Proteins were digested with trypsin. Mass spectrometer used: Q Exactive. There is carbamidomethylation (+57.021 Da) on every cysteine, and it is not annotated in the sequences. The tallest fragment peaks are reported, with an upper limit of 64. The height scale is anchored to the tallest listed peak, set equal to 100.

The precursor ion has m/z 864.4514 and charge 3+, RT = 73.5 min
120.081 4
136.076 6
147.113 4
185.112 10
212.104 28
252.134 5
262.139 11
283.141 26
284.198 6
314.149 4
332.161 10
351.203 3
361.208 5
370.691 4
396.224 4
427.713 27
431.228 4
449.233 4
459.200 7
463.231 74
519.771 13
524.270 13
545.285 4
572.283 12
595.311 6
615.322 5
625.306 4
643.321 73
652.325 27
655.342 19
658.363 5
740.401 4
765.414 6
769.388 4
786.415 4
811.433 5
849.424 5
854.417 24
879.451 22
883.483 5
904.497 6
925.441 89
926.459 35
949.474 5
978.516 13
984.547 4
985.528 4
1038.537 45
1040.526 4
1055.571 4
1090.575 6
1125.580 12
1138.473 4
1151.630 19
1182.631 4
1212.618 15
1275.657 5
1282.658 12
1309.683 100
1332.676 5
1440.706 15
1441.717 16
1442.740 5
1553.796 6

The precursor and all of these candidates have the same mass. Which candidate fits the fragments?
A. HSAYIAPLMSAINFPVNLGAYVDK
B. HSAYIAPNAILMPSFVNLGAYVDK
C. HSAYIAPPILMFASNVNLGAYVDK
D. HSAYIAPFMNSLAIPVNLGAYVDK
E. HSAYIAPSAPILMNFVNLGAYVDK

Which one? B, HSAYIAPNAILMPSFVNLGAYVDK.

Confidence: high
Ion assignments:
immonium F 120.081
immonium Y 136.076
y1 147.113
int PN 212.104
y2 262.139
int APN 283.141
int PSF-H2O 314.149
int PSF 332.161
y3 361.208
b7++ 370.691
int IAPN 396.224
b8++ 427.713
y8-H2O++ 431.228
b4 459.200
b9++ 463.231
b10++ 519.771
y4 524.270
b5 572.283
y5 595.311
a6 615.322
b6-H2O 625.306
b6 643.321
y6 652.325
y12++ 655.342
y7 765.414
b8 854.417
y8 879.451
b9 925.441
y9 978.516
b10 1038.537
y10 1125.580
b11 1151.630
y11 1212.618
b12 1282.658
y12 1309.683
y13 1440.706
y13 isotope 1441.717
y14 1553.796